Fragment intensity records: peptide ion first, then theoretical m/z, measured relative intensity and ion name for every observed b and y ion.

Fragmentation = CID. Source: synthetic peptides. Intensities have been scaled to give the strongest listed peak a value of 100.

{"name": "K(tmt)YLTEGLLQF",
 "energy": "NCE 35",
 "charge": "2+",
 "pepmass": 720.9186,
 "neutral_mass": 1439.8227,
 "data": [[294.1448,14,"y2"],[407.2289,9,"y3"],[461.2658,4,"b6^2"],[517.8078,47,"b7^2"],[520.3130,3,"y4"],[521.3285,4,"b2"],[574.3499,84,"b8^2"],[577.3344,5,"y5"],[634.4125,10,"b3"],[638.3792,100,"b9^2"],[706.3770,8,"y6"],[735.4603,10,"b4"],[807.4247,5,"y7"],[864.5028,16,"b5"],[920.5088,3,"y8"],[921.5243,6,"b6"],[1034.6084,41,"b7"],[1147.6924,62,"b8"]]}

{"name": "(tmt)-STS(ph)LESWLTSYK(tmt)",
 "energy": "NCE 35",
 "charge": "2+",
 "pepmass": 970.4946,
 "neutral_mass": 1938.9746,
 "data": [[317.2022,8,"b1"],[376.2757,82,"y1"],[418.2499,12,"b2"],[513.7947,6,"y6^2"],[539.3391,31,"y2"],[557.3107,2,"y7^2"],[585.2483,6,"b3"],[626.3711,51,"y3"],[698.3323,16,"b4"],[727.4188,82,"y4"],[761.8732,12,"y10^2"],[812.3971,8,"y11^2"],[827.3749,55,"b5"],[840.5028,67,"y5"],[914.4070,88,"b6"],[1026.5822,78,"y6"],[1100.4863,4,"b7"],[1113.6141,100,"y7"],[1213.5703,24,"b8"],[1242.6567,49,"y8"],[1314.6180,2,"b9"],[1355.7408,65,"y9"],[1522.7391,20,"y10"],[1564.7134,18,"b11"],[1623.7869,10,"y11"]]}

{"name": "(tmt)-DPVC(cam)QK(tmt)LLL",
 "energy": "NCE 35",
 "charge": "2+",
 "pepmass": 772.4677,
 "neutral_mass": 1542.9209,
 "data": [[345.1971,62,"b1"],[422.2969,2,"y5^2"],[442.2499,2,"b2"],[541.3184,5,"b3"],[593.8364,31,"b6^2"],[600.3728,1,"y8^2"],[650.3784,90,"b7^2"],[701.3490,3,"b4"],[706.9204,100,"b8^2"],[715.5280,24,"y4"],[829.4075,5,"b5"],[843.5865,6,"y5"],[1003.6171,11,"y6"],[1102.6855,2,"y7"],[1199.7383,59,"y8"]]}

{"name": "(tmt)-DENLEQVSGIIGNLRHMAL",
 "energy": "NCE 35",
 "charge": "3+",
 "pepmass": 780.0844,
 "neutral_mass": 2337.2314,
 "data": [[334.1795,3,"y3"],[345.1971,8,"b1"],[370.7154,3,"y6^2"],[456.2476,10,"y8^2"],[471.2384,12,"y4"],[474.2397,5,"b2"],[512.7897,8,"y9^2"],[569.3317,5,"y10^2"],[588.2827,28,"b3"],[597.8424,15,"y11^2"],[627.3395,20,"y5"],[641.3585,20,"y12^2"],[690.8926,12,"y13^2"],[701.3668,43,"b4"],[740.4236,12,"y6"],[754.9219,5,"y14^2"],[819.4432,12,"y15^2"],[830.4093,33,"b5"],[854.4665,23,"y7"],[875.9853,8,"y16^2"],[911.4880,65,"y8"],[934.5074,100,"b15^2"],[958.4679,65,"b6"],[997.5280,12,"y18^2"],[1003.0369,23,"b16^2"],[1024.5720,55,"y9"],[1057.5364,30,"b7"],[1104.0757,5,"b18^2"],[1137.6561,8,"y10"],[1144.5684,15,"b8"],[1194.6776,10,"y11"],[1201.5898,23,"b9"],[1281.7096,23,"y12"],[1314.6738,12,"b10"],[1380.7781,3,"y13"],[1427.7579,5,"b11"]]}

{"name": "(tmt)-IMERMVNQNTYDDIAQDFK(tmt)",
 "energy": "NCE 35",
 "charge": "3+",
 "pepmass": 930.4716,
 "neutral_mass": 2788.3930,
 "data": [[343.2543,9,"b1"],[376.2757,23,"y1"],[380.2229,3,"b4^2"],[383.7185,1,"y4^2"],[445.7431,1,"b5^2"],[474.2948,5,"b2"],[475.7791,3,"y6^2"],[495.2773,3,"b6^2"],[523.3442,62,"y2"],[533.2925,1,"y7^2"],[552.2988,7,"b7^2"],[590.8060,2,"y8^2"],[603.3373,16,"b3"],[616.3281,7,"b8^2"],[638.3711,21,"y3"],[672.3376,2,"y9^2"],[673.3495,13,"b9^2"],[722.8615,4,"y10^2"],[723.8734,16,"b10^2"],[759.4385,13,"b4"],[766.4297,23,"y4"],[779.8830,3,"y11^2"],[805.4050,19,"b11^2"],[837.4668,52,"y5"],[843.9122,7,"y12^2"],[862.9185,100,"b12^2"],[890.4789,16,"b5"],[900.9337,23,"y13^2"],[920.4320,44,"b13^2"],[950.5508,36,"y6"],[976.9740,23,"b14^2"],[989.5474,12,"b6"],[1012.4926,29,"b15^2"],[1015.9882,4,"y15^2"],[1065.5778,34,"y7"],[1076.5219,22,"b16^2"],[1094.0387,12,"y16^2"],[1103.5903,7,"b7"],[1134.0353,69,"b17^2"],[1158.5601,10,"y17^2"],[1180.6047,18,"y8"],[1207.5696,8,"b18^2"],[1224.0803,14,"y18^2"],[1231.6489,8,"b8"],[1343.6681,7,"y9"],[1345.6918,5,"b9"],[1444.7157,3,"y10"],[1446.7395,3,"b10"],[1558.7587,2,"y11"],[1609.8029,1,"b11"],[1686.8173,3,"y12"],[1724.8297,2,"b12"],[1800.8602,1,"y13"],[1839.8567,1,"b13"]]}

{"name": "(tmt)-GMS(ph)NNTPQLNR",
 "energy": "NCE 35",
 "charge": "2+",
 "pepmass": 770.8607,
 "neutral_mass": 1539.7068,
 "data": [[287.1917,7,"b1"],[289.1619,6,"y2"],[402.2459,8,"y3"],[418.2321,10,"b2"],[530.3045,5,"y4"],[562.2482,2,"y9^2"],[585.2305,5,"b3"],[627.3573,100,"y5"],[699.2734,25,"b4"],[728.4050,31,"y6"],[813.3163,16,"b5"],[842.4479,9,"y7"],[914.3641,18,"b6"],[956.4908,54,"y8"],[1011.4168,1,"b7"],[1123.4891,6,"y9"],[1139.4753,7,"b8"],[1252.5594,6,"b9"],[1254.5297,3,"y10"],[1366.6024,10,"b10"]]}

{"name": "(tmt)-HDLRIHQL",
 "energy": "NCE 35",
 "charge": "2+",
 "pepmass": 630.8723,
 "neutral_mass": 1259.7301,
 "data": [[260.1605,2,"y2"],[367.2291,6,"b1"],[376.2242,3,"b4^2"],[397.2194,4,"y3"],[482.2561,100,"b2"],[501.2957,23,"b6^2"],[510.3035,4,"y4"],[565.3250,44,"b7^2"],[595.3401,8,"b3"],[666.4045,7,"y5"],[751.4412,7,"b4"],[779.4886,95,"y6"],[864.5253,4,"b5"],[894.5156,12,"y7"],[1001.5842,4,"b6"]]}

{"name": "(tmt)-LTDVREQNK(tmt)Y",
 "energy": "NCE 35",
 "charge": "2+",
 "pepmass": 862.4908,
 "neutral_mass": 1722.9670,
 "data": [[343.2543,4,"b1"],[444.3019,3,"b2"],[533.7958,1,"y6^2"],[539.3391,4,"y2"],[559.3289,50,"b3"],[583.3300,100,"y7^2"],[640.8434,3,"y8^2"],[653.3820,6,"y3"],[658.3973,3,"b4"],[691.3673,2,"y9^2"],[771.9539,31,"b9^2"],[781.4406,42,"y4"],[814.4984,6,"b5"],[910.4832,8,"y5"],[943.5410,6,"b6"],[1066.5842,3,"y6"],[1071.5996,2,"b7"],[1165.6527,53,"y7"],[1185.6425,4,"b8"],[1280.6797,3,"y8"],[1381.7273,5,"y9"]]}

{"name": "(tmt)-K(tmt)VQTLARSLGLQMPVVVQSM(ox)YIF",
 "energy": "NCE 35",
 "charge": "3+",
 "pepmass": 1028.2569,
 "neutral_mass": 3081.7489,
 "data": [[589.2690,1,"y4"],[628.4162,2,"b7^2"],[671.9322,4,"b8^2"],[676.3011,1,"y5"],[686.4965,1,"b2"],[728.4742,9,"b9^2"],[756.9849,7,"b10^2"],[804.3597,4,"y6"],[813.5270,16,"b11^2"],[814.5551,3,"b3"],[877.5563,46,"b12^2"],[903.4280,4,"y7"],[915.6028,2,"b4"],[943.0765,100,"b13^2"],[991.6029,5,"b14^2"],[992.5234,4,"y17^2"],[1002.4965,2,"y8"],[1041.1371,28,"b15^2"],[1090.6713,73,"b16^2"],[1099.7240,2,"b6"],[1140.2056,73,"b17^2"],[1198.6177,9,"y10"],[1199.1371,6,"y21^2"],[1204.2347,45,"b18^2"],[1247.7509,11,"b19^2"],[1248.6713,3,"y22^2"],[1255.8251,1,"b7"],[1321.2686,12,"b20^2"],[1329.6582,3,"y11"],[1402.8002,11,"b21^2"],[1457.7167,1,"y12"],[1459.3422,2,"b22^2"]]}